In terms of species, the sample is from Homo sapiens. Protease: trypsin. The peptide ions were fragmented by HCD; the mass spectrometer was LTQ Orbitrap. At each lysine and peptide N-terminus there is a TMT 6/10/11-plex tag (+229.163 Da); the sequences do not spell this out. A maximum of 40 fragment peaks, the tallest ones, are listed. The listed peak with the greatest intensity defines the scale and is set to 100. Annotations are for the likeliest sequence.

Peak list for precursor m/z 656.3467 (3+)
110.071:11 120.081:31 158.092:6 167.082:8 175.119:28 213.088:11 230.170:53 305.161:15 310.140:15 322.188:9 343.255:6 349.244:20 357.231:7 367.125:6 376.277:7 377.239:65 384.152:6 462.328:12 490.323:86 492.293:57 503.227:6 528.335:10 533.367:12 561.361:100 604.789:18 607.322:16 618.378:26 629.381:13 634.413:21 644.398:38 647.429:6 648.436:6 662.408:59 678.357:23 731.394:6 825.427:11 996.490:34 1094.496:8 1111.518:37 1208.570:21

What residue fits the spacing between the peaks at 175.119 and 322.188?
Taking the difference yields 147.069, in agreement with phenylalanine (F), residue mass 147.068.

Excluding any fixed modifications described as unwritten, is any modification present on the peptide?
Yes. To be listed: deamidation on N7.

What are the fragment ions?
120.081 is immonium F; 158.092 is y1-NH3; 175.119 is y1; 213.088 is internal PN(+0.98); 230.170 is tag ion; 305.161 is y2-NH3; 310.140 is internal PPN(+0.98); 322.188 is y2; 349.244 is a1; 377.239 is b1; 384.152 is internal PN(+0.98)GN; 462.328 is a2; 490.323 is b2; 492.293 is y4; 533.367 is a3; 561.361 is b3; 604.789 is y11^2+; 607.322 is y5; 634.413 is a4; 644.398 is b4-H2O; 662.408 is b4; 678.357 is y6; 825.427 is y7; 996.490 is y9; 1094.496 is y10-NH3; 1111.518 is y10; 1208.570 is y11

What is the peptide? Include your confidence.
* FLATPPN(+0.98)GNFADAVFR (0.98)

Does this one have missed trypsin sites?
None.

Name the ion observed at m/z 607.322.
Ion: y5. m/z: 607.322. Corresponds to the last 5 residues (DAVFR), charge 1+.

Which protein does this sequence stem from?
DnaJ homolog subfamily C member 13 (DNAJC13, O75165), residues 361 to 376.